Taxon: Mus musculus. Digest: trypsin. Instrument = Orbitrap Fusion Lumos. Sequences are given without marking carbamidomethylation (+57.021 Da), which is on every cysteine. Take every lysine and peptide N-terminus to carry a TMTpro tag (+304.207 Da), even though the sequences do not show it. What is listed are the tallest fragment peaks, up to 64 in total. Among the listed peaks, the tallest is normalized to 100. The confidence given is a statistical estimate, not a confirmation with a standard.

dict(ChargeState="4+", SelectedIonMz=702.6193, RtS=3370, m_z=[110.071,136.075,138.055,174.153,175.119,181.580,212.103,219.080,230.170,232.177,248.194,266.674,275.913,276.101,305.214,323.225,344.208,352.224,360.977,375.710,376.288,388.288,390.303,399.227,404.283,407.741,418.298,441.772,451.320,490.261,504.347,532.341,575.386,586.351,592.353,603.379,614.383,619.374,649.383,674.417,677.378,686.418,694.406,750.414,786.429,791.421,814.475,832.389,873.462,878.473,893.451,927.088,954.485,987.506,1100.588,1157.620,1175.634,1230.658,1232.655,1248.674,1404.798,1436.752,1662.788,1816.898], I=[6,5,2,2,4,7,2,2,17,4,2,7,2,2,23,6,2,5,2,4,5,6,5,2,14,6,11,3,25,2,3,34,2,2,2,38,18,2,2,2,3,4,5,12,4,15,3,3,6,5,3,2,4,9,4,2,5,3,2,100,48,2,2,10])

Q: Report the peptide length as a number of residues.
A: Length: 16 residues.

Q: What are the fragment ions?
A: 305.214 tag ion | 376.288 a1 | 404.283 b1 | 451.320 y1 | 504.347 a2 | 532.341 b2 | 575.386 a3 | 586.351 b3-NH3 | 603.379 b3 | 649.383 int SEK | 677.378 y3-NH3 | 686.418 b4-CH4SO | 694.406 y3 | 750.414 b4 | 791.421 y4-H2O | 814.475 b5-CH4SO | 878.473 b5 | 1816.898 y10

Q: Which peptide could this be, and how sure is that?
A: VQAM[Oxidation]QISEKEDDDNEK, near certain
Likely interfering peptide: LNSGDYK (2+), giving 614.383 y2 | 619.374 b3 | 786.429 y4 | 873.462 y5 | 954.485 b6 | 987.506 y6